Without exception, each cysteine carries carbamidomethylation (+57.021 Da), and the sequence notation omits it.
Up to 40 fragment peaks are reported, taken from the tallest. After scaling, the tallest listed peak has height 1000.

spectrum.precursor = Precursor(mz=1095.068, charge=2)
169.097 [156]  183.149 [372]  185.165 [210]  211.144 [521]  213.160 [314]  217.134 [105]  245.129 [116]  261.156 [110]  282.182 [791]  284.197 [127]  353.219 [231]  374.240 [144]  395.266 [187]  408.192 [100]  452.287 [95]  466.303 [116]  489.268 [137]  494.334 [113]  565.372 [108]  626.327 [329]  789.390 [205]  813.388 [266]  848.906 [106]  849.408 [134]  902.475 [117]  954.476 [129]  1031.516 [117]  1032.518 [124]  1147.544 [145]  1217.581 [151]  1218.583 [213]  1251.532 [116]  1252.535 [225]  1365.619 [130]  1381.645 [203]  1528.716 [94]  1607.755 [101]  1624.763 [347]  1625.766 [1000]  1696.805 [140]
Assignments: a2+ 185.165 | b2+ 213.160 | y3+ 261.156 | APL internal 282.182 | b3+ 284.197 | APLA internal 353.219 | y4+ 374.240 | PFY internal 408.192 | y5+ 489.268 | b5+ 494.334 | b6+ 565.372 | y6+ 626.327 | y7+ 789.390 | y8+ 902.475 | y9+ 1031.516 | y9+ isotope 1032.518 | y11+ 1217.581 | y11+ isotope 1218.583 | y14+ 1624.763
Likeliest peptide: LVAPLAPFYADELYHDLGGK
Confidence: 99%
Theoretical neutral mass: 2188.1205 Da
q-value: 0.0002
From protein: Isoleucine--tRNA ligase (ileS, A0AAD1BKA8)
Protein positions: 943-962
Protein's organism: Prevotella intermedia

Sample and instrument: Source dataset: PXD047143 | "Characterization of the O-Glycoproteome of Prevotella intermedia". The sample was taken from Prevotella intermedia ATCC 25611 = DSM 20706. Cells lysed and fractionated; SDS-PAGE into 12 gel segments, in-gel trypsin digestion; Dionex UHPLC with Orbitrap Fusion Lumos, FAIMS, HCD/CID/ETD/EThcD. Conditions of this sample: strain: ATCC 25611. Proteins were digested with trypsin. Data were collected with HCD fragmentation on Orbitrap Fusion Lumos.